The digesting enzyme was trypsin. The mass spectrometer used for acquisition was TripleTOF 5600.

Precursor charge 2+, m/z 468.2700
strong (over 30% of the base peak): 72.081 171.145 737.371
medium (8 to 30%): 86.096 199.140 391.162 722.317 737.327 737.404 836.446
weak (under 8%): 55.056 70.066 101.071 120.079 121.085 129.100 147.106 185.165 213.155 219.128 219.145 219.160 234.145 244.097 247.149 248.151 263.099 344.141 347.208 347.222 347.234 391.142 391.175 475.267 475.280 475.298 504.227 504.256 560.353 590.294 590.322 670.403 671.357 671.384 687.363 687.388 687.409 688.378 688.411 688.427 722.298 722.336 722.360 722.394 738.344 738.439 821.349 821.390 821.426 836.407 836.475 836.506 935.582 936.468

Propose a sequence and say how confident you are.
VVFDQLSK, probability 99%

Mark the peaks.
737.371 -> y6, 171.145 -> a2, 72.081 -> imm(V), 199.140 -> b2, 86.096 -> imm(L/I), 836.446 -> y7, 391.162 -> internal-FDQ, 120.079 -> imm(F), 590.322 -> y5, 234.145 -> y2, 475.280 -> y4, 101.071 -> imm(Q), 347.234 -> y3, 121.085 -> imm(F) M+1, 129.100 -> y1-H2O, 263.099 -> internal-FD, 147.106 -> y1

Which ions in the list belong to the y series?
y1, y2, y3, y4, y5, y6 and y7.

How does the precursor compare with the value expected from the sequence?
Theoretical m/z 468.2635; mass error +14.0 ppm.

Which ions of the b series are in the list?
b2.